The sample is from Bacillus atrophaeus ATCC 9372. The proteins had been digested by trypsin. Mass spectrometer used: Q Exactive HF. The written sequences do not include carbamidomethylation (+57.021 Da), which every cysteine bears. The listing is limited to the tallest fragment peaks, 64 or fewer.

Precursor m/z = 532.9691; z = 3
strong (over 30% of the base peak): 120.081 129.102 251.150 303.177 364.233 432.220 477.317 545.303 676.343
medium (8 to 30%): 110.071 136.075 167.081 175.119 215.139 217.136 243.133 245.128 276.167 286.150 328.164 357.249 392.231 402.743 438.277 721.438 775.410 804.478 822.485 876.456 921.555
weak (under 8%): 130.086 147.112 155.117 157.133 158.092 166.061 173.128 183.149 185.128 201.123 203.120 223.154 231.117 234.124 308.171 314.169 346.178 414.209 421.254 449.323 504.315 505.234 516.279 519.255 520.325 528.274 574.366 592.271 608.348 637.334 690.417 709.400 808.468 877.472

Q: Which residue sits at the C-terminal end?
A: Residue: arginine (R).

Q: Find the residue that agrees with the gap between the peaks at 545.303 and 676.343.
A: With a residue mass of 131.040, methionine (M) matches the gap of 131.040.

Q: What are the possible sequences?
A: LHIIPFTVMLEQR
Posterior probability: 99%

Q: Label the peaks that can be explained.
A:
ion	m/z
y5	676.343
y4	545.303
Imm-F	120.081
b3	364.233
b4	477.317
y2	303.177
y3	432.220
b2	251.150
y6	775.410
b7-H2O	804.478
y1	175.119
Imm-H	110.071
b6	721.438
b7	822.485
internal LE-CO	215.139
y7	876.456
internal PF	245.128
internal LE	243.133
b7-H2O²⁺	402.743
b8	921.555
y2-NH3	286.150
internal TV-CO	173.128
b5	574.366
a4	449.323
y4-NH3	528.274
internal TV	201.123
internal VM-CO	203.120
a2	223.154
y3-H2O	414.209
y1-NH3	158.092
internal VM	231.117
Probable second peptide in the scan: GIHLVFDQSVFPLK (3+, m/z 533.97): y1 147.112, b3 308.171, y3 357.249, b4 421.254, y4 504.315, b5 520.325, y6 690.417